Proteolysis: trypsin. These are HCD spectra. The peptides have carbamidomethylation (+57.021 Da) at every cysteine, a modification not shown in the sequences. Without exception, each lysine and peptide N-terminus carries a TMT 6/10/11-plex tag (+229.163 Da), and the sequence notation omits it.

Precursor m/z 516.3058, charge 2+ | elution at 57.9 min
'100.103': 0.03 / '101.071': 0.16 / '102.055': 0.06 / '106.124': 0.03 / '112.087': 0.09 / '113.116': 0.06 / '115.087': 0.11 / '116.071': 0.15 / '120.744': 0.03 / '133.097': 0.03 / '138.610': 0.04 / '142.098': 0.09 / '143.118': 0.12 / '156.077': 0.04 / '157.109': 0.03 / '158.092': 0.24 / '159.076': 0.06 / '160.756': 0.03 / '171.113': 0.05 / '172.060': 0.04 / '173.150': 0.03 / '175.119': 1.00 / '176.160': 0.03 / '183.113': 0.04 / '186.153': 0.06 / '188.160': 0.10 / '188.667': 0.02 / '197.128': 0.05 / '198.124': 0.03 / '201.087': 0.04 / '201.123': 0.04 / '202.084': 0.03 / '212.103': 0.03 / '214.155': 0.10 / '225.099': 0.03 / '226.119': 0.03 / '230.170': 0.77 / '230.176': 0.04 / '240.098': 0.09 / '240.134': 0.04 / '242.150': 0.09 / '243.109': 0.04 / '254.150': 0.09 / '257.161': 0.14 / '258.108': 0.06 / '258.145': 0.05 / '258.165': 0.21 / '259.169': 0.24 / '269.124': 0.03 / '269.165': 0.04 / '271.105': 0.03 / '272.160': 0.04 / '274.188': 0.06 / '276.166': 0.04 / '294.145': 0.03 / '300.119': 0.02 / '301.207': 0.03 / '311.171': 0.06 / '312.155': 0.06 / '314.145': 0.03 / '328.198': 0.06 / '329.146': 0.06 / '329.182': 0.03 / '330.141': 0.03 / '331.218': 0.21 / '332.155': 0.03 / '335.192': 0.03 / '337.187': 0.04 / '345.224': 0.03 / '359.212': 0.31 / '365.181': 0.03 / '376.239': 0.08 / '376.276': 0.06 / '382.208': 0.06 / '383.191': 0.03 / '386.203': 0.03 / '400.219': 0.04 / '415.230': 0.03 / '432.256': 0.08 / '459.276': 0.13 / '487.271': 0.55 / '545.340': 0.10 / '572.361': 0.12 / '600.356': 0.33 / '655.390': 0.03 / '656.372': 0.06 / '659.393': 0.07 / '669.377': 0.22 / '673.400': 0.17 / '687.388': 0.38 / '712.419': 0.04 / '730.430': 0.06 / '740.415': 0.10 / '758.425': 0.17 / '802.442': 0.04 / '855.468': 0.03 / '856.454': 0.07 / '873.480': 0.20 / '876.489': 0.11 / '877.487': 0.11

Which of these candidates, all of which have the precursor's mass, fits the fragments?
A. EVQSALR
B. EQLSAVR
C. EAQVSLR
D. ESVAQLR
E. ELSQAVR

Answer: B (EQLSAVR). b and y ions matched in the spectrum: 3 for A, 11 for B, 3 for C, 3 for D and 7 for E.

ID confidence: 99%
Assigned peaks:
| m/z | ion |
|---|---|
| 101.071 | immonium Q |
| 102.055 | immonium E |
| 112.087 | immonium R-NH3 |
| 143.118 | int AV-CO |
| 157.109 | y1-H2O+ |
| 158.092 | y1-NH3+ |
| 159.076 | int SA |
| 171.113 | int AV |
| 175.119 | y1+ |
| 183.113 | int LS-H2O |
| 201.123 | int LS |
| 214.155 | int QL-CO |
| 230.170 | whole tag |
| 240.134 | int SAV-H2O |
| 242.150 | int QL |
| 254.150 | int LSA-H2O |
| 257.161 | y2-NH3+ |
| 258.145 | int SAV |
| 272.160 | int LSA |
| 274.188 | y2+ |
| 311.171 | int QLS-H2O |
| 328.198 | y3-NH3+ |
| 329.182 | int QLS |
| 331.218 | a1+ |
| 345.224 | y3+ |
| 359.212 | b1+ |
| 400.219 | int QLSA |
| 415.230 | y4-NH3+ |
| 432.256 | y4+ |
| 459.276 | a2+ |
| 487.271 | b2+ |
| 545.340 | y5+ |
| 572.361 | a3+ |
| 600.356 | b3+ |
| 655.390 | y6-H2O+ |
| 656.372 | y6-NH3+ |
| 659.393 | a4+ |
| 669.377 | b4-H2O+ |
| 673.400 | y6+ |
| 687.388 | b4+ |
| 730.430 | a5+ |
| 740.415 | b5-H2O+ |
| 758.425 | b5+ |